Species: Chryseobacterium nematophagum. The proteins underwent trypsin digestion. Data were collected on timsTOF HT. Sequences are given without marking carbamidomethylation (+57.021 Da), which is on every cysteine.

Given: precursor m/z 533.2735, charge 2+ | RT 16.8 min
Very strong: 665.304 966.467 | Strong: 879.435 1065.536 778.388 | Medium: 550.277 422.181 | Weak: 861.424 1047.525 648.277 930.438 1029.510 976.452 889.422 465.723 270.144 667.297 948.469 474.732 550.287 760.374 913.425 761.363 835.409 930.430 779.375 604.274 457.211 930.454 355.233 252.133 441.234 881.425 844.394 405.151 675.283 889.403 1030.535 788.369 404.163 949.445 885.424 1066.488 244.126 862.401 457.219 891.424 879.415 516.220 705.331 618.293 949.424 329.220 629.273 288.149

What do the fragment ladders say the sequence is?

With a charge of 2+, the precursor at m/z 533.2735 amounts to 1064.532 Da as a neutral molecule.

From a start of water plus a proton (19.018), the y ions read from the C-terminal end:
y? 422.181: +403.163 = a stretch of undetermined residues
y? 550.277: +128.096 = K
y? 665.304: +115.027 = D
y? 778.388: +113.084 = L/I
y? 879.435: +101.047 = T
y? 966.467: +87.032 = S
Gap between the last y ion and the whole peptide (MH+): 99.07 = V

Together the steps give VSTLDK[403.163 Da], with each open stretch written as its mass. Each L may be isoleucine.

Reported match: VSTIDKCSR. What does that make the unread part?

403.163 Da is C[Carbamidomethyl]SR, whose residues add up to 403.164.
The whole peptide comes to 1064.528 Da, against 1064.532 measured.

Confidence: 99%
Annotation: y_3 = 422.181, y_4 = 550.277, y_5 = 665.304, y_6 = 778.388, y_7 = 879.435, y_8 = 966.467, b_8 = 891.424, y_3-NH3 = 405.151, y_5-NH3 = 648.277, y_6-H2O = 760.374, y_6-NH3 = 761.363, y_7-H2O = 861.424, y_7-NH3 = 862.401, y_8-NH3 = 949.445, y_8-H2O++ = 474.732, b_3-H2O = 270.144, parent = 1065.536, internal-DKC = 404.163